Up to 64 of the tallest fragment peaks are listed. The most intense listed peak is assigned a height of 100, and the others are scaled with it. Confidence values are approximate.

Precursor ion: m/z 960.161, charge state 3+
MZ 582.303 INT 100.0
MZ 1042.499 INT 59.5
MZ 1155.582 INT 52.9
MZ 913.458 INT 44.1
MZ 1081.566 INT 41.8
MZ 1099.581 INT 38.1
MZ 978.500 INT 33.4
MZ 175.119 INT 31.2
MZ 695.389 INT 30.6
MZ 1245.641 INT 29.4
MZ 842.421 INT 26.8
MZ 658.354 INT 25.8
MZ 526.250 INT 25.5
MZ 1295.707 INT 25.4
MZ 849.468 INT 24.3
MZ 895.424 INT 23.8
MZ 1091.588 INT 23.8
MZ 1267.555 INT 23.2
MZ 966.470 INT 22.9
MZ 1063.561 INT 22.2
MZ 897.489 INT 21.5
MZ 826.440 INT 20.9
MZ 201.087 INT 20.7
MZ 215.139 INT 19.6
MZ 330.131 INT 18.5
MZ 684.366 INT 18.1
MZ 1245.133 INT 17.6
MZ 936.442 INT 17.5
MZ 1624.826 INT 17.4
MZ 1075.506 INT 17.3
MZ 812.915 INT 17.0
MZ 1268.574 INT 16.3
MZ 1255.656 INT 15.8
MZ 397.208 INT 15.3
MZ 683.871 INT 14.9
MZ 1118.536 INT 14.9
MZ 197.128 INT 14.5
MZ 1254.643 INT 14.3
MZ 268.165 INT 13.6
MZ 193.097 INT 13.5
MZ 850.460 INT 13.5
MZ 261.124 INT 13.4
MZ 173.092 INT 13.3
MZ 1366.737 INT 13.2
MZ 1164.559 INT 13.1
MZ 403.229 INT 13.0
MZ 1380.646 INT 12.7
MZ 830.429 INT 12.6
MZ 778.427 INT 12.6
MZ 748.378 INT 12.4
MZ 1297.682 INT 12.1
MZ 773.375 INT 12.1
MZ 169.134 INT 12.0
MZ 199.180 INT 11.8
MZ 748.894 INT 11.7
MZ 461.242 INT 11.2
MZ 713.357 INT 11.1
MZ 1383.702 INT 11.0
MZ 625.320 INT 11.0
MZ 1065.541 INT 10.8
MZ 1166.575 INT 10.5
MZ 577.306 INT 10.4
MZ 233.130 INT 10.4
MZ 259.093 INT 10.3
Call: VVYVDHIATTPVAEEVLEAM[Oxidation]LPYFR 99%
Modified residues: oxidation on M20
Chemical formula: C133H204N30O39S
Share of listed intensity explained: 66%
Bonds covered: 15 of 24
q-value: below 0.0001
From protein: cysteine desulfurase (nifS2, O66947)
Location: 10-34
Protein's organism: Aquifex aeolicus
Precursor neutral mass: 2877.461 Da
Residues whose order the peaks leave open: V1-H6, P11-V12, P22-F24
Assignments: 582.303 y(4); 1042.499 y(8); 1155.582 y(9); 913.458 y(7); 1081.566 b(10)-H2O; 1099.581 b(10); 978.500 y(8)-CH4SO; 175.119 y(1); 695.389 y(5); 842.421 y(6); 526.250 int. PVAEE; 1295.707 b(12); 1091.588 y(9)-CH4SO; 897.489 b(8); 826.440 b(7); 201.087 int. AE; 330.131 int. AEE; 684.366 b(13)²⁺ isotope; 1624.826 b(15); 812.915 b(15)²⁺; 1255.656 y(10) isotope; 397.208 int. PVAE; 683.871 b(13)²⁺; 197.128 int. PV; 1254.643 y(10); 268.165 int. PVA; 261.124 int. M[Oxidation]L; 173.092 int. AT; 1366.737 b(13); 778.427 y(6)-CH4SO; 169.134 int. PV-CO; 713.357 b(6); 1383.702 y(11); 625.320 int. PVAEEV; 233.130 int. M[Oxidation]L-CO; 259.093 int. EE

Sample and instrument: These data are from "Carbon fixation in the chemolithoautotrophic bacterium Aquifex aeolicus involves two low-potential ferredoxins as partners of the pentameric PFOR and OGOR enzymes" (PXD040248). Derived from Aquifex aeolicus. Experimental condition: strain: VF5; material: cells; medium: SME mineral medium with thiosulfate under H2/CO2; time: late exponential phase; extract: total protein extract (5% SDS), S-Trap digestion. The protein sample was treated with trypsin for digestion. Mass spectrometer Q Exactive, fragmentation HCD.